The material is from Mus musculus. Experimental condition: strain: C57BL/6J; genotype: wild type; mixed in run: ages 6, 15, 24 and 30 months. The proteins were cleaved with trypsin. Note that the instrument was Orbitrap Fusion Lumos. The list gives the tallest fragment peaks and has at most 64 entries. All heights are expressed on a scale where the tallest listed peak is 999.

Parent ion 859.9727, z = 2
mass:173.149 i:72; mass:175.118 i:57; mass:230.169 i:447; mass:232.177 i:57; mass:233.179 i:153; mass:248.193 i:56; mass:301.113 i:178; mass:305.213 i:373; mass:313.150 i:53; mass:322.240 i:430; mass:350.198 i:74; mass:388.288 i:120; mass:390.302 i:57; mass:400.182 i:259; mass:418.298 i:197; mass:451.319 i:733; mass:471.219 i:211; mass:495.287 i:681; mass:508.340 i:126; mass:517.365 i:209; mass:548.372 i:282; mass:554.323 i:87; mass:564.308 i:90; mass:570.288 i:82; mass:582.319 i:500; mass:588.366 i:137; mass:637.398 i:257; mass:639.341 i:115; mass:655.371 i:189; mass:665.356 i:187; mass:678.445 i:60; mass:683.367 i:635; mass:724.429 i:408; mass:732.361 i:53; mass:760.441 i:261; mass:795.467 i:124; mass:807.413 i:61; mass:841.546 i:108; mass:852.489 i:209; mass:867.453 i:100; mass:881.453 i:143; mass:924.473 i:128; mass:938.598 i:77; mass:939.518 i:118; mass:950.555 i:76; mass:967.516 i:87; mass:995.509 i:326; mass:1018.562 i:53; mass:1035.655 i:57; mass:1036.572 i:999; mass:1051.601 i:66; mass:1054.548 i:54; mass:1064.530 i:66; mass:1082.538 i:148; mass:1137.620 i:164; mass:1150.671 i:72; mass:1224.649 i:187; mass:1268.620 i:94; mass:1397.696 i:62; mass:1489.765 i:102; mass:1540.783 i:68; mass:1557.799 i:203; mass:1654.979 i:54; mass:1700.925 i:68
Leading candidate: [TMTpro]-W[Trp->Kynurenin]STPSGASWK[TMTpro] - 0.90
Chemical formula: C66[13C]14H121N15[15N]4O22
Mass error: +1.4 ppm
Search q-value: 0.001
Measured neutral mass: 1717.931 Da
Order not shown by the fragments: none
Fragment annotation: 451.319 (y1), 637.398 (y2), 724.429 (y3), 795.467 (y4), 852.489 (y5), 939.518 (y6), 1036.572 (y7), 1137.620 (y8), 1224.649 (y9), 495.287 (b1), 582.319 (b2), 683.367 (b3), 867.453 (b5), 924.473 (b6), 995.509 (b7), 1082.538 (b8), 1268.620 (b9), 1018.562 (y7-H2O), 564.308 (b2-H2O), 665.356 (b3-H2O), 1064.530 (b8-H2O), 554.323 (a2), 655.371 (a3), 967.516 (a7), 1054.548 (a8), 313.150 (internal PSGA), 400.182 (internal PSGAS), 305.213 (tag ion)